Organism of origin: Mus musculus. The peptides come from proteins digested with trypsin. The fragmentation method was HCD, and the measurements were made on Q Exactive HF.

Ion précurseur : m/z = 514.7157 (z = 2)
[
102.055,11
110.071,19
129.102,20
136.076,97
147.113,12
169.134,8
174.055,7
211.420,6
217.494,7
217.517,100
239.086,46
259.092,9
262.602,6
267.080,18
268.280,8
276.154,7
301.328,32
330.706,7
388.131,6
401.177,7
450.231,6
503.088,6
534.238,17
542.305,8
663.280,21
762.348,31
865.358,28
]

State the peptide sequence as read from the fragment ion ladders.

At charge 2+, a precursor m/z of 514.7157 gives a neutral mass of 1027.417 Da.

Reading from the C-terminal end, the y series starts at water plus a proton (19.018):
y1 147.113: +128.095 = K
y2 276.154: +129.041 = E
y4 534.238: +258.084 = tentatively E + E
y5 663.280: +129.042 = E
y6 762.348: +99.068 = V
y7 865.358: +103.010 = C
End of the y ladder to MH+: 163.07 = Y

Partial sequence: YCVE<258.084>EK.

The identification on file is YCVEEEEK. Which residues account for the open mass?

EE accounts for the 258.084 gap (calc. 258.085).
Its calculated mass is 1027.417 Da, and the precursor gives 1027.417.

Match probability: 0.99
Explained peaks:
136.076 imm(Y)
239.086 a2
762.348 y6
865.358 y7
663.280 y5
129.102 y1-H2O
267.080 b2
534.238 y4
147.113 y1
102.055 imm(E)
259.092 internal-EE
276.154 y2
388.131 internal-EEE